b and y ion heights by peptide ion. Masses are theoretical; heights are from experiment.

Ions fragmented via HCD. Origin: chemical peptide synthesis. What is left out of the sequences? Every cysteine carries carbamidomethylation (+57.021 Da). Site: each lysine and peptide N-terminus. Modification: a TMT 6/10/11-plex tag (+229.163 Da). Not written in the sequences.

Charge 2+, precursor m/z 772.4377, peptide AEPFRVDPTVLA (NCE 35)
pico m/z 522.787, int. 999 = b7^2+
pico m/z 430.250, int. 160 = b2
pico m/z 671.372, int. 110 = b10^2+
pico m/z 621.838, int. 90 = b9^2+
pico m/z 301.207, int. 70 = b1
pico m/z 622.338, int. 70 = y11^2+
pico m/z 727.914, int. 60 = b11^2+
pico m/z 615.335, int. 50 = y6
pico m/z 1044.568, int. 50 = b7
pico m/z 203.139, int. 40 = y2
pico m/z 1114.625, int. 40 = y10
pico m/z 674.371, int. 30 = b4
pico m/z 1243.668, int. 30 = y11
pico m/z 500.308, int. 20 = y5
pico m/z 302.207, int. 10 = y3
pico m/z 465.274, int. 10 = b6^2+
pico m/z 527.303, int. 10 = b3
pico m/z 571.314, int. 10 = b8^2+
pico m/z 1242.668, int. 10 = b9

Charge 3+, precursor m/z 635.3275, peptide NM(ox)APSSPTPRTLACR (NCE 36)
pico m/z 175.119, int. 999 = y1
pico m/z 671.848, int. 983 = y12^2+
pico m/z 707.367, int. 793 = y13^2+
pico m/z 562.286, int. 602 = b3
pico m/z 344.213, int. 491 = b1
pico m/z 620.318, int. 444 = y5
pico m/z 437.240, int. 396 = y7^2+
pico m/z 536.290, int. 380 = y9^2+
pico m/z 491.249, int. 270 = b2
pico m/z 579.806, int. 254 = y10^2+
pico m/z 519.271, int. 222 = y4
pico m/z 749.898, int. 222 = b12^2+
pico m/z 746.370, int. 190 = b5
pico m/z 865.432, int. 174 = b14^2+
pico m/z 406.187, int. 127 = y3
pico m/z 623.322, int. 95 = y11^2+
pico m/z 785.416, int. 95 = b13^2+
pico m/z 780.885, int. 79 = y14^2+
pico m/z 1031.503, int. 79 = b8
pico m/z 335.150, int. 48 = y2

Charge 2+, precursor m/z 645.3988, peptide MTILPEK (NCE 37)
pico m/z 602.371, int. 999 = y3
pico m/z 575.342, int. 509 = b3
pico m/z 688.427, int. 460 = b4
pico m/z 462.258, int. 420 = b2
pico m/z 376.276, int. 320 = y1
pico m/z 361.211, int. 300 = b1
pico m/z 715.455, int. 260 = y4
pico m/z 929.587, int. 100 = y6
pico m/z 828.539, int. 60 = y5
pico m/z 505.318, int. 50 = y2
pico m/z 914.522, int. 40 = b6

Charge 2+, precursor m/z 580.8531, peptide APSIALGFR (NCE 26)
pico m/z 860.499, int. 999 = y8
pico m/z 301.207, int. 860 = b1
pico m/z 175.119, int. 222 = y1
pico m/z 839.519, int. 194 = b7
pico m/z 669.413, int. 166 = b5
pico m/z 782.497, int. 166 = b6
pico m/z 986.587, int. 166 = b8
pico m/z 598.376, int. 83 = b4
pico m/z 379.209, int. 28 = y3
pico m/z 430.753, int. 28 = y8^2+
pico m/z 563.330, int. 28 = y5